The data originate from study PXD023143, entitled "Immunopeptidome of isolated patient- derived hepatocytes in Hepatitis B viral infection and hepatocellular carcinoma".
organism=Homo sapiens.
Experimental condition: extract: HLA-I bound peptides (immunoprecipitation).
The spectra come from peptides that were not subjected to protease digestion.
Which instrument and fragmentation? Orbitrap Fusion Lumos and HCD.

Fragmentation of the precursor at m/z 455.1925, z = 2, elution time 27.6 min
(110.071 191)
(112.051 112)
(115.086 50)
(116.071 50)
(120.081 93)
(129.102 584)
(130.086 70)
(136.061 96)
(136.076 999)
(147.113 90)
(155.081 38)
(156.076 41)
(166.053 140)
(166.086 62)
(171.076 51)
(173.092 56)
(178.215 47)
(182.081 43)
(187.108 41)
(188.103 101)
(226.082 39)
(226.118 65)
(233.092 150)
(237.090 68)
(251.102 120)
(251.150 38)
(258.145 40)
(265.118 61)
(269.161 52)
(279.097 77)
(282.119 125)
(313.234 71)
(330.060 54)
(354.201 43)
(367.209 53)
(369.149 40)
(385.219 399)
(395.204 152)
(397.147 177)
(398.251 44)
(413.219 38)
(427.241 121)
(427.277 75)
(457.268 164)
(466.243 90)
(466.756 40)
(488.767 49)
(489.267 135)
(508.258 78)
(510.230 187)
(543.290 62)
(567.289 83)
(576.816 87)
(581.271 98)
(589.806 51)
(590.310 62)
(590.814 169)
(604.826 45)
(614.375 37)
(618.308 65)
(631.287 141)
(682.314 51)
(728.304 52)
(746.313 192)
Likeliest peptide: YDSGHIAM(ox)
Estimated confidence: 0.98
Other possibilities: none in contention
Modifications: oxidation on M8
Molecular formula: C38H56N10O14S
Calculated mass: 908.3698 Da
Matched intensity: 38%
Cleavages seen: 4 of 7
From protein: Geranylgeranyl transferase type-1 subunit beta (PGGT1B, P53609)
Protein positions: 117-124
Organism: Homo sapiens
Order not shown by the fragments: S3-I6
Ions assigned: {"y1": 166.053, "y2": 237.090, "y6": 631.287, "y7": 746.313, "b2": 279.097, "y2-CH4SO": 173.092, "y6-CH4SO": 567.289, "y7-CH4SO": 682.314, "y7-H2O": 728.304, "a2": 251.102, "SGH internal": 282.119, "SGHI internal": 395.204, "DSGH internal": 397.147, "immonium H": 110.071, "immonium Y": 136.076}